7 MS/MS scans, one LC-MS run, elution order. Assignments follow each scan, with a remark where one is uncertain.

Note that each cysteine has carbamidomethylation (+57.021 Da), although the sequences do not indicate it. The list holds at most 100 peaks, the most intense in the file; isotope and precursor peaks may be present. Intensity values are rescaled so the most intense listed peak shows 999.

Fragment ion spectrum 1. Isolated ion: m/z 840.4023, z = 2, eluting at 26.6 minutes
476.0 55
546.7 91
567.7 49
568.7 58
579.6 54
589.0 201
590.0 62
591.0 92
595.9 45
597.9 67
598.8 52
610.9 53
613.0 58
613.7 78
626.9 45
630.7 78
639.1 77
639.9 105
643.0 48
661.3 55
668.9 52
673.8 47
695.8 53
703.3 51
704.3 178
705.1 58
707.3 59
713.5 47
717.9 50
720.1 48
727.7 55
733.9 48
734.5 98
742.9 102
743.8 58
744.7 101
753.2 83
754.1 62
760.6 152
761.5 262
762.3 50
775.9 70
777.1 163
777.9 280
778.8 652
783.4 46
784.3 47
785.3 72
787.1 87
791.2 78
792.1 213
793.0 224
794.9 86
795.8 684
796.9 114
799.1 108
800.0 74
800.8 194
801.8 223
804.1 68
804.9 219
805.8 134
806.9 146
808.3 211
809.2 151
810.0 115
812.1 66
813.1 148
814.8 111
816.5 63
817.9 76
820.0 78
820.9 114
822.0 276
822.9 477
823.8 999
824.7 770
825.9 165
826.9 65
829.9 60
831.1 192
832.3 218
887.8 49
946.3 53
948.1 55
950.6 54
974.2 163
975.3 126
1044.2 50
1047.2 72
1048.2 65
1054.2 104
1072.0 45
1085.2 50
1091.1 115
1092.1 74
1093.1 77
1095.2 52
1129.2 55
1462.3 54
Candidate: SSVETETNKDLEEAK
Match confidence: 75%
Alternatives: anything else - 25%
Peak annotations:
589.0 → y5 or y10^2+
704.3 → y6
705.1 → y6 M+1
753.2 → y13^2+
832.3 → y7
946.3 → y8

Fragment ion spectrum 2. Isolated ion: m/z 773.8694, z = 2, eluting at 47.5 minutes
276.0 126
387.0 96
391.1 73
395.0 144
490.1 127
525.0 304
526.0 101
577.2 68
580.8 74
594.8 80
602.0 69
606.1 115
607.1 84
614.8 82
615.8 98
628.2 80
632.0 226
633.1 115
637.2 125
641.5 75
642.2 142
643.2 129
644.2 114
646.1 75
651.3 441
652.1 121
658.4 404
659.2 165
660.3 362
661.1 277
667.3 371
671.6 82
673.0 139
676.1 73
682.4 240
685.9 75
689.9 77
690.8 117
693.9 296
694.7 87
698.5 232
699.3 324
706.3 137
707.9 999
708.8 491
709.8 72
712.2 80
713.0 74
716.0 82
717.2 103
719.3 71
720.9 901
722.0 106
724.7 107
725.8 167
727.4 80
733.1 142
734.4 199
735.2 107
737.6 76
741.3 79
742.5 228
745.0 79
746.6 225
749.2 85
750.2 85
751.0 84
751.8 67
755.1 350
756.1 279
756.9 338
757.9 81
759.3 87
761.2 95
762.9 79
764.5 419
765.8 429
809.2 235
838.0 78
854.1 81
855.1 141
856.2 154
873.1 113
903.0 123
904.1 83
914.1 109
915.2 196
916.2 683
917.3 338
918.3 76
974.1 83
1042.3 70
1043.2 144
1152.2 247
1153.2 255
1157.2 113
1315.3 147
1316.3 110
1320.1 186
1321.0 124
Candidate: LISDGSGAHAGWYVN
Match confidence: 95%
Formula: C69H99N19O22
Calculated monoisotopic mass: 1545.7212 Da
Cleavage: one end was not made by the enzyme
Peak annotations:
395.0 → y3
658.4 → b13^2+
661.1 → y13^2+
707.9 → b14^2+
764.5 → parent-H2O^2+
765.8 → parent-NH3^2+

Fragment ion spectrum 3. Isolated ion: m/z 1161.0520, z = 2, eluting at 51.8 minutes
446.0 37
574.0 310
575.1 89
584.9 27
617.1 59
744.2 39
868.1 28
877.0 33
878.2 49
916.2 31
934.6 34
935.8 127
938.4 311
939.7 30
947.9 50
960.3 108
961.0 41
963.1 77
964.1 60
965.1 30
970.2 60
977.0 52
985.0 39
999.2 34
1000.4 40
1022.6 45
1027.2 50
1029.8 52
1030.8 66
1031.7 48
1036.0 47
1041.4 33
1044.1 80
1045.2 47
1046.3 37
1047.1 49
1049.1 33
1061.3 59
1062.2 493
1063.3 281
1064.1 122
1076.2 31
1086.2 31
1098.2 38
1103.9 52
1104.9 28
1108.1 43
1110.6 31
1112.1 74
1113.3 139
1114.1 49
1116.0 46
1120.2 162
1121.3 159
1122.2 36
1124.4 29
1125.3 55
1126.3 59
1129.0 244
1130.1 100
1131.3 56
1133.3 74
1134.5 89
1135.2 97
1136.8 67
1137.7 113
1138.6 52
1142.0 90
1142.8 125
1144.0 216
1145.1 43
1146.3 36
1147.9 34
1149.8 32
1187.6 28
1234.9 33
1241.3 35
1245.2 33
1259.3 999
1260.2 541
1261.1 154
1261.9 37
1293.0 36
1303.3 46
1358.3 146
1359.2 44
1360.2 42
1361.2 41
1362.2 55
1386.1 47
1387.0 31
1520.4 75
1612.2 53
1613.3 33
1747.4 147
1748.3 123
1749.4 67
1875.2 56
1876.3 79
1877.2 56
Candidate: LFGQPSSM[+15.9949]VVPSDSEGLPSDQK
Match confidence: 40%
Alternatives: anything else - 60%
Peak annotations:
446.0 → b4
574.0 → y5
575.1 → y5 M+1
744.2 → y7
938.4 → y18^2+
960.3 → y9
963.1 → b9
964.1 → b9 M+1
1044.1 → b10-H2O
1062.2 → b10
1063.3 → b10 M+1
1241.3 → y12-H2O
1259.3 → y12
1260.2 → y12 M+1
1358.3 → y13
1359.2 → y13 M+1
1747.4 → b17
1748.3 → b17 M+1

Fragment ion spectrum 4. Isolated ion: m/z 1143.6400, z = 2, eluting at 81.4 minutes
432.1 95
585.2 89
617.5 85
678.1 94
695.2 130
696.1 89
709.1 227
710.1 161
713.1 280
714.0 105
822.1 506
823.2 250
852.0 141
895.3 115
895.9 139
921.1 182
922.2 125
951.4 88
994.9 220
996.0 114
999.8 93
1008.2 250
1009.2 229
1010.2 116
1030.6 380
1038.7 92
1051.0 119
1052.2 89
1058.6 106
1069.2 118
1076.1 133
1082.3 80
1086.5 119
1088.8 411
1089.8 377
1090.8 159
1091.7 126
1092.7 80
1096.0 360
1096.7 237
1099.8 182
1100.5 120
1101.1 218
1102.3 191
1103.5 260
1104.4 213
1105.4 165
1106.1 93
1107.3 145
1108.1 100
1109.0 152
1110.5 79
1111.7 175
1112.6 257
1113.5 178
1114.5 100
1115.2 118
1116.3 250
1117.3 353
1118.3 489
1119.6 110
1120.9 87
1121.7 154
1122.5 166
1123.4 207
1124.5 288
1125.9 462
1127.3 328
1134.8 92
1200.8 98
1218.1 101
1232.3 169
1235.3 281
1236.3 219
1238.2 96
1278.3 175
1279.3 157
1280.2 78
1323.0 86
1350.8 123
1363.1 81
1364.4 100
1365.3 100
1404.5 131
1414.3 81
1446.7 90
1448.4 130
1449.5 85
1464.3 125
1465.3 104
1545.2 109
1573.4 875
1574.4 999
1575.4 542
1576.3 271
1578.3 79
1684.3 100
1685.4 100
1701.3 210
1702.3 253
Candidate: IIASSIQPLQNLSVLNYVEGK
Match confidence: 99%
Formula: C103H172N26O32
Calculated monoisotopic mass: 2285.2631 Da
Cleavage: one end was not made by the enzyme
Peak annotations:
432.1 → y4
585.2 → b6
695.2 → b7-H2O
709.1 → y6
713.1 → b7
714.0 → b7 M+1
822.1 → y7
823.2 → y7 M+1
895.3 → a9
921.1 → y8
922.2 → y8 M+1
951.4 → y17^2+
994.9 → y18^2+
1008.2 → y9
1030.6 → y19^2+
1235.3 → y11
1236.3 → y11 M+1

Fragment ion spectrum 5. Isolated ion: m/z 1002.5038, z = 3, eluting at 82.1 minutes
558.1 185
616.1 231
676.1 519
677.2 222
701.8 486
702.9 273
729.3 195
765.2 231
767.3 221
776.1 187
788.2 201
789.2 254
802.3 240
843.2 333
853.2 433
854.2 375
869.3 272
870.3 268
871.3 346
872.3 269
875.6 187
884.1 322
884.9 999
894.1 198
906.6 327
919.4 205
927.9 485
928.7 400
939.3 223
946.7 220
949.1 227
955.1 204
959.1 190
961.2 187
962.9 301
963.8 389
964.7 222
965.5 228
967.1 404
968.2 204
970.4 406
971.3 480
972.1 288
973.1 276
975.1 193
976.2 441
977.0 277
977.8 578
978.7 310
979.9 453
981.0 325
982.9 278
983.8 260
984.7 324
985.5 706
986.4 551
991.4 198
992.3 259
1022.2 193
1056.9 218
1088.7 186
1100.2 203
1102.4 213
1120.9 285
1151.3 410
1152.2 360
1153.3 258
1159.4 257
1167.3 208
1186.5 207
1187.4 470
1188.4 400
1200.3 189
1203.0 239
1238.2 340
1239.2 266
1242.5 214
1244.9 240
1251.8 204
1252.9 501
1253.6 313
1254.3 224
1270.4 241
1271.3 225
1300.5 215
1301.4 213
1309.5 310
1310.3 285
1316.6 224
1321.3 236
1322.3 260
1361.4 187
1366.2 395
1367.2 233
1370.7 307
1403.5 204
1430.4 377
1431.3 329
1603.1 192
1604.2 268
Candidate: none found

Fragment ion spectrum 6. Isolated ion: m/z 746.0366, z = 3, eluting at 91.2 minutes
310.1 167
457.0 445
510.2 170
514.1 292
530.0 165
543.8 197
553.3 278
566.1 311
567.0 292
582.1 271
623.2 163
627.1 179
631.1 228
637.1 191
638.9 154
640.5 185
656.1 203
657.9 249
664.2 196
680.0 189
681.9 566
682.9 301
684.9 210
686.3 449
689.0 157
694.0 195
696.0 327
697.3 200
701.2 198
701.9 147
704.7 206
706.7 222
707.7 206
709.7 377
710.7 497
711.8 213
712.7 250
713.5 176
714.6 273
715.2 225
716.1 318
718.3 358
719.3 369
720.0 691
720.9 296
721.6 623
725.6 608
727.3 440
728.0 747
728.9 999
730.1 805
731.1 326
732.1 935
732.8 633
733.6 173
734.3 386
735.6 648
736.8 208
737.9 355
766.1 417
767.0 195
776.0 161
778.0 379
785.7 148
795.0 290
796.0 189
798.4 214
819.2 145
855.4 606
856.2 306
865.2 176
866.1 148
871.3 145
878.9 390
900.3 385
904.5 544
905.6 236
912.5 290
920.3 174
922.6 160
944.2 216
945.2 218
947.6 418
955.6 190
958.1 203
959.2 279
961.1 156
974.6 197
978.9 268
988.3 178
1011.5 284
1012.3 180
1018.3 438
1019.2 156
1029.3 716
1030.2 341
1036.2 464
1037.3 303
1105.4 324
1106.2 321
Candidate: TLNTGAFQNAIFYLN[+0.9840]SFADK
Match confidence: 65%
Alternatives: anything else - 35%
Peak annotations:
566.1 → b11^2+
664.2 → y6-H2O
721.6 → b13^2+
766.1 → y13^2+
778.0 → b14^2+
878.9 → b16^2+
958.1 → y8
1011.5 → y18^2+
1018.3 → b10
1019.2 → b10 M+1
1105.4 → y9

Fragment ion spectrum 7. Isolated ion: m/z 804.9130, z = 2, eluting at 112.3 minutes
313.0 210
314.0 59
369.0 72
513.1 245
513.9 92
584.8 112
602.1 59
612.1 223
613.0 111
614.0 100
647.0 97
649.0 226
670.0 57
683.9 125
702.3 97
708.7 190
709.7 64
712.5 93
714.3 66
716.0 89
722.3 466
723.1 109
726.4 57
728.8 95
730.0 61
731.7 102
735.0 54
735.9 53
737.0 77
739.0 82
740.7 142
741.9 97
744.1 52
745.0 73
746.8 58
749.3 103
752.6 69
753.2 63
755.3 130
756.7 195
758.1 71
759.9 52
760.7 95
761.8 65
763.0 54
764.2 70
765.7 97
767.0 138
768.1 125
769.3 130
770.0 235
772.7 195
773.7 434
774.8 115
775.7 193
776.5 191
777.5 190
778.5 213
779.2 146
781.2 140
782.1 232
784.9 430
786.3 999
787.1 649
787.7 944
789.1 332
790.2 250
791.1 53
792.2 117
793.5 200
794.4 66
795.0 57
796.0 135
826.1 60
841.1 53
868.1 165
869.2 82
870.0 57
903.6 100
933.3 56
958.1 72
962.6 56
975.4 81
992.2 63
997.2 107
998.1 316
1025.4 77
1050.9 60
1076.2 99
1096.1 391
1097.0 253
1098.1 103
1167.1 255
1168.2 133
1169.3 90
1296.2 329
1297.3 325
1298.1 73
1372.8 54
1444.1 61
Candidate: AALIADEIAEVAEFF
Match confidence: 70%
Alternatives: anything else - 30%
Peak annotations:
313.0 → y2
369.0 → b4
513.1 → y4
513.9 → y4 M+1
612.1 → y5
613.0 → y5 M+1
779.2 → b8-H2O
796.0 → parent-H2O^2+
868.1 → b9
869.2 → b9 M+1
997.2 → b10
1296.2 → b13
1297.3 → b13 M+1

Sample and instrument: Proteins were subjected to digestion with trypsin. The peptide ions were fragmented by CID. Expect fragment mass errors of up to 0.5 m/z.